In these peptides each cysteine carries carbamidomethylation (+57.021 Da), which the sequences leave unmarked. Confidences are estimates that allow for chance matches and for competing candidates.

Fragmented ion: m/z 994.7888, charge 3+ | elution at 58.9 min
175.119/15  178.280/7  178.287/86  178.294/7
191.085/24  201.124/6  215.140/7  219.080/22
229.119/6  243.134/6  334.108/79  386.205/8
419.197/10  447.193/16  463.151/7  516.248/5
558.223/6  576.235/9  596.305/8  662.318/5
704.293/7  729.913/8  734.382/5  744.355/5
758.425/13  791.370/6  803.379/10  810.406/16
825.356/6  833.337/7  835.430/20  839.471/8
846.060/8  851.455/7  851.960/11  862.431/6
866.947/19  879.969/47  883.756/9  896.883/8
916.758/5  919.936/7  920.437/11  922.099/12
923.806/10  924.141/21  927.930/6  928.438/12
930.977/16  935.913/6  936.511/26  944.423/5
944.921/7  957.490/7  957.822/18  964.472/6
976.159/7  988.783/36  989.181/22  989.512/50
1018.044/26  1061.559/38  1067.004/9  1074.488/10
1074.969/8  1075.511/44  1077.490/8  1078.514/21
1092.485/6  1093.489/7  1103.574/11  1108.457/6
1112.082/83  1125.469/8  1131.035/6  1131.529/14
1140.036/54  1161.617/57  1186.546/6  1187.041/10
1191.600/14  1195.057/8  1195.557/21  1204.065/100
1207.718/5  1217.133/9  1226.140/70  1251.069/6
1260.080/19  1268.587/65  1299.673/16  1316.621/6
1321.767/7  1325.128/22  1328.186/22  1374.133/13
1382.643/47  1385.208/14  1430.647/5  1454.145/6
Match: SMDLEQECEQLRE(me)ELNETNSETKR (prob. 35%); or SMDLEQECEQLREE(me)LNETNSETKR (prob. 35%); or SMDLEQECEQLR(me)EELNETNSETKR (prob. 20%)
The peaks do not settle the modification site.
From protein: DNA-directed RNA polymerase subunit beta' (rpoC, P0A8T8) | Location: 191-214 | Species: Escherichia coli | Measured neutral mass: 2981.345 Da
Ions assigned, taking the likeliest candidate:
1204.065: y19 2+
334.108: b3
1268.587: y20 2+
1140.036: y18 2+
1382.643: y22 2+
1075.511: y17 2+
988.783: p-H2O 3+
191.085: a2
219.080: b2
1325.128: y21 2+
1195.557: y19-NH3 2+
1078.514: y9
835.430: y7
1260.080: y20-NH3 2+
866.947: y14 2+
810.406: y13 2+
930.977: y15 2+
447.193: b4
175.119: y1
1131.529: y18-NH3 2+
1191.600: y10
1374.133: y22-NH3 2+
922.099: y22 3+
419.197: a4
1067.004: y17-NH3 2+
883.756: y21 3+
576.235: b5
596.305: y10 2+
1195.057: y19-H2O 2+
704.293: b6
833.337: b7
215.140: int. LE-CO
1316.621: y21-NH3 2+
229.119: int. DL
1131.035: y18-H2O 2+
243.134: int. LE
964.472: y8
558.223: b5-H2O
201.124: int. DL-CO
734.382: y6

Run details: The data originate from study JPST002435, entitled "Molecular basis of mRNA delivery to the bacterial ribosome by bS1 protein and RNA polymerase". Biological source: Escherichia coli. Sample conditions: fraction: peptide SEC fraction 7. Proteolysis: trypsin. The mass spectrometer used was Orbitrap Fusion Lumos, with HCD as the fragmentation method.